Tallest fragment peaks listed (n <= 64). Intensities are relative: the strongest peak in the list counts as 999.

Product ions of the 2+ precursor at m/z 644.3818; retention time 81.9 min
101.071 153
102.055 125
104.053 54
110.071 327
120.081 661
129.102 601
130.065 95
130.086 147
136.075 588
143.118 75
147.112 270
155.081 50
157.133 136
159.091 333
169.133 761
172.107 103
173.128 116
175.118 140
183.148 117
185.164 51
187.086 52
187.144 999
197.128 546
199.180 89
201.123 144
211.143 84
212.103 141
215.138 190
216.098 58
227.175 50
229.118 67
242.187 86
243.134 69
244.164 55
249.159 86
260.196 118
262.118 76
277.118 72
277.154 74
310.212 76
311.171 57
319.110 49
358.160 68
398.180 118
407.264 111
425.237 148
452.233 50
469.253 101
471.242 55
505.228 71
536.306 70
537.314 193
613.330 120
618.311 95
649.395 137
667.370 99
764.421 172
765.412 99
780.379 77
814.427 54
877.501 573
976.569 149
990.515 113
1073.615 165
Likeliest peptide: TLPVIDLEFLK
Chance of being right: 99%
Backbone bonds with an ion: 9 of 10
Organism: Drosophila melanogaster
Observed mass: 1286.749 Da
Order not shown by the fragments: T1-L2
Assigned peaks: 147.112 = y1, 260.196 = y2, 407.264 = y3, 536.306 = y4, 649.395 = y5, 764.421 = y6, 877.501 = y7, 976.569 = y8, 1073.615 = y9, 537.314 = y9(2+), 215.138 = b2, 129.102 = y1-H2O, 130.086 = y1-NH3, 242.187 = y2-H2O, 197.128 = b2-H2O, 187.144 = a2, 183.148 = int. LP-CO, 201.123 = int. ID-CO, 211.143 = int. LP, 229.118 = int. ID, 243.134 = int. LE, 277.118 = int. EF, 310.212 = int. LPV, 358.160 = int. DLE, 425.237 = int. PVID, 471.242 = int. IDLE, 505.228 = int. DLEF, 102.055 = Imm-E, 120.081 = Imm-F

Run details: Sampled organism(s): Drosophila melanogaster. Cleavage enzyme: trypsin. Tandem mass spectra were obtained on Q Exactive by means of HCD fragmentation.